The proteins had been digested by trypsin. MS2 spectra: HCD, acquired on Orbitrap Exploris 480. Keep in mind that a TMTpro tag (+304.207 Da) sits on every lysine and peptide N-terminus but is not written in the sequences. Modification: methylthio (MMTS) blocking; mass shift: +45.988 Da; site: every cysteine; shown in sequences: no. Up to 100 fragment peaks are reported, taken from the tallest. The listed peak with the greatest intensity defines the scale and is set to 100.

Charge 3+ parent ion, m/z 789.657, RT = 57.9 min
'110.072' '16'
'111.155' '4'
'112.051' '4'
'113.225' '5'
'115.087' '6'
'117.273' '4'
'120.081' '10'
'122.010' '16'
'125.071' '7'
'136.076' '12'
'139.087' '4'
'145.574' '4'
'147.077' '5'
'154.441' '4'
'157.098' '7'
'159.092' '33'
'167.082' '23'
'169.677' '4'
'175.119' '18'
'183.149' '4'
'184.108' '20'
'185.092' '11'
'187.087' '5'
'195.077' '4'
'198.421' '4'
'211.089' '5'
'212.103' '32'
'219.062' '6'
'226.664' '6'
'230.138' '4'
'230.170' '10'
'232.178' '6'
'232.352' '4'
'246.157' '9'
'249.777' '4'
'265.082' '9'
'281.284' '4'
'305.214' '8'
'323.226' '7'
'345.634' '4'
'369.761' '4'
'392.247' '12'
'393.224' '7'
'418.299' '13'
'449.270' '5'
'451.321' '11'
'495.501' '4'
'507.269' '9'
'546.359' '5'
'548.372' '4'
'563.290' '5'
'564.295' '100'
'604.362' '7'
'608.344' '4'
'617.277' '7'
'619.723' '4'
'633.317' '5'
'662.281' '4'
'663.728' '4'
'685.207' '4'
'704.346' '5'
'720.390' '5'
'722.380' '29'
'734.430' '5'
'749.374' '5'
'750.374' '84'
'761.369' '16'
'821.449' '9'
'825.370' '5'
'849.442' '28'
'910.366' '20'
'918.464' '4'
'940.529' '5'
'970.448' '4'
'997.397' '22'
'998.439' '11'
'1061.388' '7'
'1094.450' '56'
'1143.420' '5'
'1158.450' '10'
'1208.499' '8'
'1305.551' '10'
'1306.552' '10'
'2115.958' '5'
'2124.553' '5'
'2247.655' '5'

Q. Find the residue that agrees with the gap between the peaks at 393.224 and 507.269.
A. Gap of 114.045 observed, consistent with residue mass 114.043 for asparagine (N).

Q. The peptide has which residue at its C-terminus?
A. R, arginine.

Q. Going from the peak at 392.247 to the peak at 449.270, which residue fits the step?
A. A residue mass of 57.021, that of glycine (G), matches the observed gap of 57.023.

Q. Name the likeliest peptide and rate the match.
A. SGDWVCPNPSCGNM[Oxidation]NFAR
Probability correct: 0.99

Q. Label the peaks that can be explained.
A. 175.119: y1 | 246.157: y2 | 393.224: y3 | 507.269: y4 | 825.370: y7 | 1061.388: y9 | 1158.450: y10 | 392.247: b1 | 449.270: b2 | 564.295: b3 | 750.374: b4 | 849.442: b5 | 998.439: b6 | 704.346: y6-CH4SO | 761.369: y7-CH4SO | 910.366: y8-CH4SO | 997.397: y9-CH4SO | 1094.450: y10-CH4SO | 1208.499: y11-CH4SO | 1305.551: y12-CH4SO | 722.380: a4 | 821.449: a5 | 970.448: a6 | 120.081: immonium F | 159.092: immonium W | 305.214: cleaved tag | 1306.552: y12-CH4SO isotope

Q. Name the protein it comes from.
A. TATA-binding protein-associated factor 2N (TAF15, Q92804), residues 355 to 372.

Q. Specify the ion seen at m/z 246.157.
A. At m/z 246.157: y2, corresponding to the last 2 residues (AR), charge 1+.

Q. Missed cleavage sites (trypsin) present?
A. Count: 0.